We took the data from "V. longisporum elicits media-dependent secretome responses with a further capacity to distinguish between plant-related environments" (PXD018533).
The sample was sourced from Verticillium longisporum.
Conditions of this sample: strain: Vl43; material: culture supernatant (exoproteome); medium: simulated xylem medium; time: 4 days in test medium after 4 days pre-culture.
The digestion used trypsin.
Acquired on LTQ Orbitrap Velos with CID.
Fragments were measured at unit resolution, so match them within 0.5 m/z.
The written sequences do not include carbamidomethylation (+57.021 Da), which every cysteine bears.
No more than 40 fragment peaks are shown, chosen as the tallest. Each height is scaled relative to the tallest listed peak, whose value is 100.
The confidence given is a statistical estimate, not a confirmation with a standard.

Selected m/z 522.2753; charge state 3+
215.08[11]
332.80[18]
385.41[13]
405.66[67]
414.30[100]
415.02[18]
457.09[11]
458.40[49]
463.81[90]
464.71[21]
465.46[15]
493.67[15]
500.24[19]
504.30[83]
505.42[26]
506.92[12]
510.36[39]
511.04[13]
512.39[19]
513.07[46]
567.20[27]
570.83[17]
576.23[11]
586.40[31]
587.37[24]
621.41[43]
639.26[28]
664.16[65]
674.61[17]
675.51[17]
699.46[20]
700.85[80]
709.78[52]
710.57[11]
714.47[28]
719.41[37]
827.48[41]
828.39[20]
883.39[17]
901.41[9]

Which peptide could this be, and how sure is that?
HTGEVDVYHIGPLK
Estimated confidence: 99%

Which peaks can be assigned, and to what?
[(332.80, "y6++"), (414.30, "y4"), (463.81, "y8++"), (512.39, "y9-H2O++"), (570.83, "y10++"), (576.23, "b10++"), (639.26, "b6"), (664.16, "y12++ or y6"), (700.85, "b13-H2O++"), (709.78, "b13++"), (714.47, "y13++"), (827.48, "y7"), (828.39, "y7 isotope"), (883.39, "b8-H2O"), (901.41, "b8")]